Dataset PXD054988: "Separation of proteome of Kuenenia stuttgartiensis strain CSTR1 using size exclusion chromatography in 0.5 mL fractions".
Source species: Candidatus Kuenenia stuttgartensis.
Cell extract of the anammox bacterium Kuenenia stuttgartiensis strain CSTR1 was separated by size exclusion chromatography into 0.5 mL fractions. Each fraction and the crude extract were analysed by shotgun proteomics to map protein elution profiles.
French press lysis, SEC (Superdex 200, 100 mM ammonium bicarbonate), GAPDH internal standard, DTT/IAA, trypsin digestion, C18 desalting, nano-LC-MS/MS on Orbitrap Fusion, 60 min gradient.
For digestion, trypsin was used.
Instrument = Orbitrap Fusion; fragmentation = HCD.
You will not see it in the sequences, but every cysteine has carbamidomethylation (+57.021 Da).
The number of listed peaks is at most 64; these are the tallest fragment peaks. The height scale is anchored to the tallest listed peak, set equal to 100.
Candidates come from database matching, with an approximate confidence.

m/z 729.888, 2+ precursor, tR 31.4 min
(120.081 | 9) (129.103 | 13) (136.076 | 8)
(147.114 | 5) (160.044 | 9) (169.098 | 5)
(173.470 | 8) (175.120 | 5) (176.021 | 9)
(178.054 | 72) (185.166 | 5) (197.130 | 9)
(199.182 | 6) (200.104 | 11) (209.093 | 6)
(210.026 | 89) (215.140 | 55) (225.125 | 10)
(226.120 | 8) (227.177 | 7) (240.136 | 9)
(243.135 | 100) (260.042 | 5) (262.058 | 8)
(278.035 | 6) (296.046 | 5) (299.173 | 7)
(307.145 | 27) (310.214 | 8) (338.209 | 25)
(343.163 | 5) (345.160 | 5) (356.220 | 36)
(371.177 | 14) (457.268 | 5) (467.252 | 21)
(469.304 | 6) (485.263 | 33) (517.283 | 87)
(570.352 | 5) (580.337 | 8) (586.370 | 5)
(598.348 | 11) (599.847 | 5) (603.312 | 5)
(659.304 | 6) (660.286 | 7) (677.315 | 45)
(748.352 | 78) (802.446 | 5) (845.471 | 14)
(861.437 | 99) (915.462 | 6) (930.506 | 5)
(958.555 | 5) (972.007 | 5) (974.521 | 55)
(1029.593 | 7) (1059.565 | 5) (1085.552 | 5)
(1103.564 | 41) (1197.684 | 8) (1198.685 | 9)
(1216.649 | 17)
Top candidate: ELLEILACPLCK
Assignment confidence: firm
Alternatives: -
PTMs: only the fixed ones
Theoretical neutral mass: 1457.7622 Da
Bond coverage: 9 of 11
Source protein: UPF0434 protein KsCSTR_07630 (KsCSTR_07630, Q1PZI0)
Taxon: Kuenenia stuttgartiensis
Neutral mass: 1457.761 Da
Order taken from the database: E1-L2, P9-L10
Peak identities: 129.103 [y1-H2O+], 147.114 [y1+], 199.182 [int. LL-CO], 215.140 [a2+], 225.125 [b2-H2O+], 227.177 [int. LL], 243.135 [b2+], 307.145 [y2+], 338.209 [b3-H2O+], 345.160 [int. LAC], 356.220 [b3+], 371.177 [int. CPL], 457.268 [a4+], 467.252 [b4-H2O+], 469.304 [int. LLEI], 485.263 [b4+], 517.283 [y4+], 570.352 [a5+], 580.337 [b5-H2O+], 598.348 [b5+], 660.286 [y5-NH3+], 677.315 [y5+], 748.352 [y6+], 861.437 [y7+], 974.521 [y8+], 1085.552 [y9-H2O+], 1103.564 [y9+], 1216.649 [y10+]